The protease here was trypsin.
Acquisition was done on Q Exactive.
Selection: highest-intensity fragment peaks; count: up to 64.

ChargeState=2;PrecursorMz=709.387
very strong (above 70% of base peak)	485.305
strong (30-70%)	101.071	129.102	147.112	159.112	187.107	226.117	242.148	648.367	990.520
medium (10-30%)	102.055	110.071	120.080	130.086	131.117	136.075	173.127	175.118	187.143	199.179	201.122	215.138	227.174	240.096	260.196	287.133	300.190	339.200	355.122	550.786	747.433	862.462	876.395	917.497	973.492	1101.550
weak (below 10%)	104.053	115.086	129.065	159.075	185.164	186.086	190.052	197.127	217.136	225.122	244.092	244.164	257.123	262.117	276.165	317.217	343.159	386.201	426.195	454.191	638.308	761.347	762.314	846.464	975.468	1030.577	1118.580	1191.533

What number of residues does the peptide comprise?
It has 12 residues.

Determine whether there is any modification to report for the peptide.
None to report.

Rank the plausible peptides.
SVLQQDVYPQIK (very high)

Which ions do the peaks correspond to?
101.071 imm Q; 129.102 y(1)-H2O; 130.086 y(1)-NH3; 136.075 imm Y; 147.112 y(1); 159.112 a(2); 187.107 b(2); 226.117 int PQ; 242.148 int LQ; 244.092 int QD; 257.123 int QQ; 260.196 y(2); 300.190 b(3); 339.200 int PQI; 343.159 int QDV; 485.305 y(4); 550.786 y(9)-H2O 2+; 648.367 y(5); 747.433 y(6); 862.462 y(7); 973.492 y(8)-NH3; 990.520 y(8); 1101.550 y(9)-NH3; 1118.580 y(9)

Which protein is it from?
Glycogen debranching enzyme (AGL, A0A671UFB2), residues 295 to 306.

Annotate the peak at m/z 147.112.
The m/z 147.112 peak is y(1), meaning the last residue (K), charge 1+.